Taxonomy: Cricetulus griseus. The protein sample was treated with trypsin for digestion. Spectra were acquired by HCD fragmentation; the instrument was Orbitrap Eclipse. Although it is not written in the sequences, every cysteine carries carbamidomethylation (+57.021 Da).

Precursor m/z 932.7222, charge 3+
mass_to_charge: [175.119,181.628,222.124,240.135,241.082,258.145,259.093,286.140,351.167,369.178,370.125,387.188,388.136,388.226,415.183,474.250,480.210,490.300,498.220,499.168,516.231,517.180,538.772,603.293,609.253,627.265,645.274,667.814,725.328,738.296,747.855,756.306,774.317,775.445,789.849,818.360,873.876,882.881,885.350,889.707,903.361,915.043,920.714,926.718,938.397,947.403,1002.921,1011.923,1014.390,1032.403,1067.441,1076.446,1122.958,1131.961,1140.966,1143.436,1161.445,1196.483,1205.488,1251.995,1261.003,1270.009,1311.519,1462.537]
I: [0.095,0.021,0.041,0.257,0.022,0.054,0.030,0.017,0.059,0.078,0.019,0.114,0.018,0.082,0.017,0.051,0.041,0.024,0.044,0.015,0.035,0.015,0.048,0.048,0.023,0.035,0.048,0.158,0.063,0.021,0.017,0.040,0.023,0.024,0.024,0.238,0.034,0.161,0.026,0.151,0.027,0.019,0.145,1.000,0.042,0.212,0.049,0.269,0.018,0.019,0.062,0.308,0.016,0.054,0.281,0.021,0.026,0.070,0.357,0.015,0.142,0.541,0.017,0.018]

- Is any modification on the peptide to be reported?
  No, nothing to report.

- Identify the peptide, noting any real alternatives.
  EKEEEEEEEGEDEEEGDRETTIR
Posterior probability: 0.99
Close rivals: none in contention

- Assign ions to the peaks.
  m/z 175.119: y1+
m/z 490.300: y4+
m/z 775.445: y6+
m/z 388.226: y6++
m/z 474.250: y8++
m/z 538.772: y9++
m/z 603.293: y10++
m/z 667.814: y11++
m/z 725.328: y12++
m/z 789.849: y13++
m/z 818.360: y14++
m/z 882.881: y15++
m/z 947.403: y16++
m/z 1011.923: y17++
m/z 1076.446: y18++
m/z 1140.966: y19++
m/z 1205.488: y20++
m/z 1270.009: y21++
m/z 889.707: y22+++
m/z 258.145: b2+
m/z 387.188: b3+
m/z 516.231: b4+
m/z 645.274: b5+
m/z 774.317: b6+
m/z 903.361: b7+
m/z 1032.403: b8+
m/z 1161.445: b9+
m/z 1462.537: b12+
m/z 1311.519: b22++
m/z 873.876: y15-H2O++
m/z 938.397: y16-H2O++
m/z 1002.921: y17-H2O++
m/z 1067.441: y18-H2O++
m/z 1131.961: y19-H2O++
m/z 1196.483: y20-H2O++
m/z 1261.003: y21-H2O++
m/z 240.135: b2-H2O+
m/z 369.178: b3-H2O+
m/z 498.220: b4-H2O+
m/z 627.265: b5-H2O+
m/z 756.306: b6-H2O+
m/z 885.350: b7-H2O+
m/z 1014.390: b8-H2O+
m/z 1143.436: b9-H2O+
m/z 926.718: precursor-H2O+++
m/z 241.082: internal EE-H2O
m/z 259.093: internal EE
m/z 370.125: internal EEE-H2O
m/z 388.136: internal EEE
m/z 517.180: internal EEEE